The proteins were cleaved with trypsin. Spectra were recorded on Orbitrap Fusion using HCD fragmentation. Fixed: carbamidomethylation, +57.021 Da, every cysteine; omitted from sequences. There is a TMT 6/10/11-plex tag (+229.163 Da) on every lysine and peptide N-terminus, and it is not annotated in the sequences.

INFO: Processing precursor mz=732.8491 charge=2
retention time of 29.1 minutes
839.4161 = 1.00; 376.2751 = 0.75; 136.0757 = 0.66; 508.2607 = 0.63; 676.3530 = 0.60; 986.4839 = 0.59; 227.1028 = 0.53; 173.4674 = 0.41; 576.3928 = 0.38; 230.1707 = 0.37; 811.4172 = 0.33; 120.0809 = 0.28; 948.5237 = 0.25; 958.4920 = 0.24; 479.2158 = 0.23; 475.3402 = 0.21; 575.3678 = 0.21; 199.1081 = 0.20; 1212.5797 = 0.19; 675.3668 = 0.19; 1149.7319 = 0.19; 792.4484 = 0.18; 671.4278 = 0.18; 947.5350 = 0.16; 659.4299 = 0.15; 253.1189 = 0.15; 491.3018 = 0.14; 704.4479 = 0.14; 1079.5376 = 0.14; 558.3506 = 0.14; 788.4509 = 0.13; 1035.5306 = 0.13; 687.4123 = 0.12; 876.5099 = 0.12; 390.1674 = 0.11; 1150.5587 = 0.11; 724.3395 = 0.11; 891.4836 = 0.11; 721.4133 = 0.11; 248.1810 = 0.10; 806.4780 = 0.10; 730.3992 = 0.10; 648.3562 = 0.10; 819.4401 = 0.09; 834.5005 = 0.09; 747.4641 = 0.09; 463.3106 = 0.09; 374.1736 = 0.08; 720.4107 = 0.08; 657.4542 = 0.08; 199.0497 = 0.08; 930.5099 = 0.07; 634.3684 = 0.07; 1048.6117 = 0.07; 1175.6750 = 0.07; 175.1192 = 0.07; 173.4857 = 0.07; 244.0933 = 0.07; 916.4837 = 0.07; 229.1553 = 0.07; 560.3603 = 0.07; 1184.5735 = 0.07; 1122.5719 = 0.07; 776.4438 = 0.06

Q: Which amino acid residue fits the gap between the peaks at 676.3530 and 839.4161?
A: The match is tyrosine (Y): gap 163.0631, residue mass 163.0633.

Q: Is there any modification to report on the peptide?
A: The answer is no.

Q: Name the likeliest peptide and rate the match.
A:
1. YDPAYFPEYA (prob. 98%)

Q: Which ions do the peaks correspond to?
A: {"839.4161": "b(5)", "136.0757": "imm(Y)", "508.2607": "b(2)", "676.3530": "b(4)", "986.4839": "b(6)", "230.1707": "intact tag", "811.4172": "a(5)", "120.0809": "imm(F)", "958.4920": "a(6)", "479.2158": "y(4)", "1212.5797": "b(8)", "253.1189": "y(2)", "390.1674": "int(PEY)", "724.3395": "precursor-NH3 2+", "648.3562": "a(4)", "374.1736": "int(FPE)"}

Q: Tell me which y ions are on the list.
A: y2 and y4.

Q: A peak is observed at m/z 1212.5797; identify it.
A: Assignment for m/z 1212.5797: b(8), i.e. the first 8 residues (YDPAYFPE), charge 1+.